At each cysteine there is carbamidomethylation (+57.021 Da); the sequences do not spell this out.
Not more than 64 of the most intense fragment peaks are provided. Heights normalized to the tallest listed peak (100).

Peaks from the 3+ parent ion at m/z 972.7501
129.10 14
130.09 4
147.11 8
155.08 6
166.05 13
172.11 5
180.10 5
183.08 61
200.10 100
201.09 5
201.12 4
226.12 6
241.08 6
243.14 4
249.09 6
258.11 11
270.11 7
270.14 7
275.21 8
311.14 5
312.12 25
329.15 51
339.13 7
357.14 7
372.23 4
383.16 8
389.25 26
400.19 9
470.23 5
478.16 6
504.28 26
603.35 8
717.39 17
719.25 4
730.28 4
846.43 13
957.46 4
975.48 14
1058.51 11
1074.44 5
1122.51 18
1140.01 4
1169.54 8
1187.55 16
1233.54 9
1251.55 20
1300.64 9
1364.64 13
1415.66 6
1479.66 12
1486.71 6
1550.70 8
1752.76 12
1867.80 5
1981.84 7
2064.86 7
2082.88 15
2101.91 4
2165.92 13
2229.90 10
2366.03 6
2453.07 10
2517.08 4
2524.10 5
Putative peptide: AQEASSLM[Oxidation]TNDSDADIEM[Oxidation]EENVDNKK
Assignment confidence: 0.99
PTMs: oxidation on M8 and oxidation on M18 | Chemical formula: C114H186N32O53S2 | Error: +0.0 ppm | Explained intensity: 88% | Bond coverage: 21 of 25 | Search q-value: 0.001 | Observed mass: 2915.228 Da | Order not shown by the fragments: A1-Q2, S5-L7, S12-D13
Ion assignments: b2 at 200.10, b2-NH3 at 183.08, b3 at 329.15, y3 at 389.25, y4 at 504.28, b3-NH3 at 312.12, y10 at 1251.55, y9 at 1122.51, y6 at 717.39, y10-CH4SO at 1187.55, y18 at 2082.88, y1-H2O at 129.10, y8 at 975.48, y7 at 846.43, y19-CH4SO at 2165.92, y11 at 1364.64, y12 at 1479.66, y15 at 1752.76, internal QE at 258.11, y9-CH4SO at 1058.51, y19 at 2229.90, y22-CH4SO at 2453.07, y10-H2O at 1233.54, y11-CH4SO at 1300.64, b4 at 400.19, y13 at 1550.70, y2 at 275.21, b4-NH3 at 383.16, y5 at 603.35, y1 at 147.11, y17 at 1981.84, y18-H2O at 2064.86, y21-CH4SO at 2366.03, internal M[Oxidation]T at 249.09, y13-CH4SO at 1486.71, y12-CH4SO at 1415.66, internal M[Oxidation]TND at 478.16, a2 at 172.11, internal EA at 201.09, b3-H2O at 311.14, y16 at 1867.80, y23-CH4SO at 2524.10, y22 at 2517.08, internal SL at 201.12, y3-NH3 at 372.23, y1-NH3 at 130.09, y8-H2O at 957.46, internal NK at 243.14

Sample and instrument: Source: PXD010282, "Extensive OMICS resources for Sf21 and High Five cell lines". The study's record names Spodoptera frugiperda and Trichoplusia ni. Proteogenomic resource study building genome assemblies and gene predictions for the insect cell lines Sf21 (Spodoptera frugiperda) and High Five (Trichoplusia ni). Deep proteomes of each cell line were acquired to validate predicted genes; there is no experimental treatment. Recorded for this sample: strain: Sf21; material: cells; extract: tryptic peptides, high pH reversed-phase prefractionated; method: MaxQuant Andromeda peak list, HCD FTMS. The digestion used trypsin. Multiply charged fragments may be listed at their singly charged m/z, since the data were charge-deconvoluted.